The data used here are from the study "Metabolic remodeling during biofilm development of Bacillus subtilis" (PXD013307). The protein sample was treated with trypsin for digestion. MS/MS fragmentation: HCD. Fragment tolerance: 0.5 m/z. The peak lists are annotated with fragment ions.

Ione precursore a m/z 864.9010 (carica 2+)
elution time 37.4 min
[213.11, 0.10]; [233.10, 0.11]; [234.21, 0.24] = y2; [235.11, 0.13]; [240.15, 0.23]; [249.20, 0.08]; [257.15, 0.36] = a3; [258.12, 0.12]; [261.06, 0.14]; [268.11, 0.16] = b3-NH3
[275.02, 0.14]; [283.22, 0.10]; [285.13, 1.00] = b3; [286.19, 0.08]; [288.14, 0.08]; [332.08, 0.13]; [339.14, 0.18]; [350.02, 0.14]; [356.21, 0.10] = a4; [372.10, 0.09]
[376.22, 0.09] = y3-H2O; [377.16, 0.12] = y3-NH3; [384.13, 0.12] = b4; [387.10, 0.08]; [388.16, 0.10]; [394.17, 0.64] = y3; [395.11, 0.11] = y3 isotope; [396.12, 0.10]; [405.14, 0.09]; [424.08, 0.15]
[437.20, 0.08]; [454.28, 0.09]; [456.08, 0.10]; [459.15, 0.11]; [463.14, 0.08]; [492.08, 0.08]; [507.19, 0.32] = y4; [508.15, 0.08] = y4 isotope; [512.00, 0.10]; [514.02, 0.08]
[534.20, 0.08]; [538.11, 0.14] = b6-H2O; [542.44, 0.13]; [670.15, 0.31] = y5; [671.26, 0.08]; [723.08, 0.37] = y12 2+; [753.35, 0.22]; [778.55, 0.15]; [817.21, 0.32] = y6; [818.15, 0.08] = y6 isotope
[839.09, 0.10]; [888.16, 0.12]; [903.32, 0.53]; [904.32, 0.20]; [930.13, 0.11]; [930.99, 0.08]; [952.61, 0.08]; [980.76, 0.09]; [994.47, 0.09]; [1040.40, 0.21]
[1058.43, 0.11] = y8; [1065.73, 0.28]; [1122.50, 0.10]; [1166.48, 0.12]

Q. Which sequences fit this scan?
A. GNIVDGDQIM[+15.9949]YIC[+57.0215]SK
Confidence: confident
Other candidates: nothing close

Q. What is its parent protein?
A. Phosphoglucosamine mutase (glmM, O34824), residues 253 to 267.

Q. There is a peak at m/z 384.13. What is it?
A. m/z: 384.13 | Ion: b4 | Description: the first 4 residues (GNIV), charge 1+